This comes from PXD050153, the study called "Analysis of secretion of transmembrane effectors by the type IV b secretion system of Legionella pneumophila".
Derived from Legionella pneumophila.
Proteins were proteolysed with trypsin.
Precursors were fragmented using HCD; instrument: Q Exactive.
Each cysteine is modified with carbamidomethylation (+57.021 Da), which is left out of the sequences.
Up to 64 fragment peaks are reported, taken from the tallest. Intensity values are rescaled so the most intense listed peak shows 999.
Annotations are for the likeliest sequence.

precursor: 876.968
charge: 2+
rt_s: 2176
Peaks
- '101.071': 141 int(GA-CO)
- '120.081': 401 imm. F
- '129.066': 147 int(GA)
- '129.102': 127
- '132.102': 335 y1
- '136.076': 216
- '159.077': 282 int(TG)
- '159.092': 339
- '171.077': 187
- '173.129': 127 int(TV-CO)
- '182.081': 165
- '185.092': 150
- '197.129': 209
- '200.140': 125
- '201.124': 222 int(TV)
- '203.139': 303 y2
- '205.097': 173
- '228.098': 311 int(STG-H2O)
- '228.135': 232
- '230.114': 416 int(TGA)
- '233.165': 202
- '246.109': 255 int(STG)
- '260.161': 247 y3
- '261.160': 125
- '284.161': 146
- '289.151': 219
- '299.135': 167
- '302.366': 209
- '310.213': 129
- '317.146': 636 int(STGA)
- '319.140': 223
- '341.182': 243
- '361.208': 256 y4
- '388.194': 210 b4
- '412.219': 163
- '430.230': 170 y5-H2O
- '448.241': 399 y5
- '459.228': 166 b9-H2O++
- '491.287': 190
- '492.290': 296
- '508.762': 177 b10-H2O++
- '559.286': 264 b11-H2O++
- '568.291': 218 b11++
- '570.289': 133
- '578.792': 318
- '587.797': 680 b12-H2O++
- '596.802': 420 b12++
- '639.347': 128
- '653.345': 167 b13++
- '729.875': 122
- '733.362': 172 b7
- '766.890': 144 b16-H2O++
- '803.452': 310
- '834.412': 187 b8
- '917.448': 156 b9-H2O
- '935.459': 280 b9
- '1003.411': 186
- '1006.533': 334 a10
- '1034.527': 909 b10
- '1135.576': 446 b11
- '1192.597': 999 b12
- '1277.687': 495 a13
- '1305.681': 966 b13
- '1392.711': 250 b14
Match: SGSRPTFTTVTGISTGAL (0.90)
Mods: none | Elemental formula: C75H125N21O27 | Calculated monoisotopic mass: 1751.9054 Da | Cleavages seen: 12 of 17 | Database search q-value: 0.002 | Measured neutral mass: 1751.921 Da | Termini: one end was not made by the enzyme | Stretches of unproven order: S1-R4, P5-F7